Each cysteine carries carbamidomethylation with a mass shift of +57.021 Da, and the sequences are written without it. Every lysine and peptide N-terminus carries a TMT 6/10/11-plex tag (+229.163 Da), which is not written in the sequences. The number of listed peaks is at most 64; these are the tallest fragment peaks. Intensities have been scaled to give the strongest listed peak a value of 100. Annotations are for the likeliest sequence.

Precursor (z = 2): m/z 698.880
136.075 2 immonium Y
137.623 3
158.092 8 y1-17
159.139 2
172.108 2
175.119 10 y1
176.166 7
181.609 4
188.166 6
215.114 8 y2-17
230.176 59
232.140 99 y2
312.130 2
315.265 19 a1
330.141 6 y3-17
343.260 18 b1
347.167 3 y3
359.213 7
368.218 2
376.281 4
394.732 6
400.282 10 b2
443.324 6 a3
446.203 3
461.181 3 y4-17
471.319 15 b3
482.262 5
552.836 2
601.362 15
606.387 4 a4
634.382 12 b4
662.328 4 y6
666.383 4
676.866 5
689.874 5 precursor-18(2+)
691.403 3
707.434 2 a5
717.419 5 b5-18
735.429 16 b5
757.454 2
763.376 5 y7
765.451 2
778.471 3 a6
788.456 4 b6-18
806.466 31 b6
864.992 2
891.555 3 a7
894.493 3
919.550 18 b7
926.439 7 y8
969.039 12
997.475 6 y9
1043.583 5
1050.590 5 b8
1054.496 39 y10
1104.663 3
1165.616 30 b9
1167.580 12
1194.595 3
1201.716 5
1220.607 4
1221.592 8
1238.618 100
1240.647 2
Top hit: IGAYTALMDGR
Match confidence: high
Modified residues: only the fixed ones | Formula: C58[13C]4H102N15[15N]O18S | Theoretical neutral mass: 1395.7383 Da | Intensity explained: 57% | Cleavages seen: 10 of 10 | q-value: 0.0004 | Protein: Acetate kinase (ackA, P0A6A5) | Residues: 314-324 | Taxon: Escherichia coli | Precursor neutral mass: 1395.745 Da | Cleavage: one end was not made by the enzyme | Stretches of unproven order: none

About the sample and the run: The sample was sourced from Escherichia coli. Experimental condition: strain: DH5-alpha; material: cell lysate digest; medium: LB broth. Digestion: trypsin. Fragmentation: HCD; instrument: Orbitrap Fusion.